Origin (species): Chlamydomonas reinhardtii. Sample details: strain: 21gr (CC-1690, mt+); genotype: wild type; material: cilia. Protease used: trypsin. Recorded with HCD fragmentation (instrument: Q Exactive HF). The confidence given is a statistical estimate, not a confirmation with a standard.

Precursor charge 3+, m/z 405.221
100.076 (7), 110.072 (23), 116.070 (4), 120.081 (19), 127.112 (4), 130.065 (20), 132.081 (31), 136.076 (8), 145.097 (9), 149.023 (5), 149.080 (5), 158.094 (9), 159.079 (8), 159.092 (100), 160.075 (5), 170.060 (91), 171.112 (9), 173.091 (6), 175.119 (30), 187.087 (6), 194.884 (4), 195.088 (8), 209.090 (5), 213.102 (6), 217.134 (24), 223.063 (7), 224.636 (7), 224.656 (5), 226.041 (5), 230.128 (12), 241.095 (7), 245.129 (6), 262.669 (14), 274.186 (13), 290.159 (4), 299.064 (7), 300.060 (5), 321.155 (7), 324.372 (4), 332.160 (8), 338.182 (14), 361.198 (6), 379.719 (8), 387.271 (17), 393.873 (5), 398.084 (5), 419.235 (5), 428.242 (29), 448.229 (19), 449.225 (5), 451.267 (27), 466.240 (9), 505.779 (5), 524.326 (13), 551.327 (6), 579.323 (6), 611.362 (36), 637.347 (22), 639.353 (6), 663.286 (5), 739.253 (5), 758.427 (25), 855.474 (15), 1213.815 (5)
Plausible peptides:
1. WATPFSHLVR | 99%
Calculated monoisotopic mass: 1212.6404 Da; Share of listed intensity explained: 52%
Ion assignments: 175.119 -> y1, 274.186 -> y2, 387.271 -> y3, 524.326 -> y4, 262.669 -> y4(2+), 611.362 -> y5, 758.427 -> y6, 379.719 -> y6(2+), 855.474 -> y7, 428.242 -> y7(2+), 158.094 -> y1-NH3, 419.235 -> y7-H2O(2+), 505.779 -> y9-NH3(2+), 230.128 -> a2, 145.097 -> internal AT-CO, 173.091 -> internal AT, 217.134 -> internal PF-CO, 245.129 -> internal PF, 332.160 -> internal PFS, 338.182 -> internal SHL, 110.072 -> H immonium, 120.081 -> F immonium, 159.092 -> W immonium